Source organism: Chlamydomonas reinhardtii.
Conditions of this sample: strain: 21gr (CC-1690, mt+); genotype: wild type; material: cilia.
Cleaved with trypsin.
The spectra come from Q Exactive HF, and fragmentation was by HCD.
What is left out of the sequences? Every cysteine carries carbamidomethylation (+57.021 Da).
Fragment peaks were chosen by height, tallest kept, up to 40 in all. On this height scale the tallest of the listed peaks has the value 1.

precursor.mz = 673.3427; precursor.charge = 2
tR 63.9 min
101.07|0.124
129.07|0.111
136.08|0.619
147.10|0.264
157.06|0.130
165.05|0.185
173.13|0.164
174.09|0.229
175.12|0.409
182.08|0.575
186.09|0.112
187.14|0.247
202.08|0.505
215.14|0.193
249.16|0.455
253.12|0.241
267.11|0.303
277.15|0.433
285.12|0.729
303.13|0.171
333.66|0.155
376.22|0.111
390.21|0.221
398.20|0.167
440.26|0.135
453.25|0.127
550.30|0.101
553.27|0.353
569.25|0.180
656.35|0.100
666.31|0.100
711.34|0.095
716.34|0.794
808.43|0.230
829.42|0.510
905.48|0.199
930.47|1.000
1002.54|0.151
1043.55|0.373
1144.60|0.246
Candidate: NSTLTLYYSQR (confident, 99%)
Monoisotopic mass: 1344.6674 Da
Bond coverage: 8 of 10
Species: Chlamydomonas reinhardtii
Observed mass: 1344.671 Da
Order not fixed by the main ion series: N1-S2, S9-Q10
Identified fragments:
930.47 → y7
716.34 → y5
285.12 → b3-H2O
136.08 → immonium Y
829.42 → y6
202.08 → b2
249.16 → int LY-CO
277.15 → int LY
175.12 → y1
1043.55 → y8
553.27 → y4
187.14 → int TL-CO
1144.60 → y9
174.09 → a2
390.21 → y3
215.14 → int TL
303.13 → b3
398.20 → b4-H2O
101.07 → immonium Q